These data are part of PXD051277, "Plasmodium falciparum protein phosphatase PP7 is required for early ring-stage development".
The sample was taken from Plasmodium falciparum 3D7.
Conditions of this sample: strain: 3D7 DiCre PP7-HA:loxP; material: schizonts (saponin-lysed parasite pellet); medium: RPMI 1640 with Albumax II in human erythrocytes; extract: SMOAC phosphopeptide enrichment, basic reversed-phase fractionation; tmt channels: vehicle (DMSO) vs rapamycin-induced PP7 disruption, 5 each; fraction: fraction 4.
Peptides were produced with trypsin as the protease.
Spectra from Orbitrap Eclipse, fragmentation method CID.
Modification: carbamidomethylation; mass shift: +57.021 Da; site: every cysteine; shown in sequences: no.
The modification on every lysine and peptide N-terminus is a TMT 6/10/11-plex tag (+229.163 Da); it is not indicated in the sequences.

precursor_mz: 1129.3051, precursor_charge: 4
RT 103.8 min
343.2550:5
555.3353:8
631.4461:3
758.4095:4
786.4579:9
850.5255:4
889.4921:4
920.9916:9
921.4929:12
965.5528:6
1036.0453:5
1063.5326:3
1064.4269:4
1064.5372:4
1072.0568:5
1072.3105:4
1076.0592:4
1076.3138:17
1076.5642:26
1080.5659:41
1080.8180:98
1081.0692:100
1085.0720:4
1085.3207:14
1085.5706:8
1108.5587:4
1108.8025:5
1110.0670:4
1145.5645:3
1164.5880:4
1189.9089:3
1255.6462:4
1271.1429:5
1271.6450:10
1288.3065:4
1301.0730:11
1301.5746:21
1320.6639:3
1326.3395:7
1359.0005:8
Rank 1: IPDLVT[+79.9663]DENEKT[+79.9663]NVEETQPVENVNNVNDDVRK, very likely, 85%
Elemental formula: C176[13C]12H310N47[15N]3O73P2
Calculated mass: 4513.1871 Da
Precursor error: +0.9 ppm
Explained intensity: 15%
Bonds covered: 8 of 31
Source protein: ELM2 domain-containing protein (PF3D7_0108500, Q8I257)
Taxon: Plasmodium falciparum
Residues whose order the peaks leave open: P2-D3, L4-D7, E8-T12, N13-V14, E15-Q18, P19-E21, N22-D29, V30-K32
Matched peaks: 343.2550 is b1, 555.3353 is b3, 631.4461 is y3, 758.4095 is y11^2+, 850.5255 is b6-H3PO4, 920.9916 is y14^2+, 921.4929 is y14^2+ iso1, 965.5528 is b7-H3PO4, 1063.5326 is b7, 1064.5372 is b7 iso1, 1164.5880 is y18^2+, 1271.1429 is y20^2+, 1271.6450 is y20^2+ iso1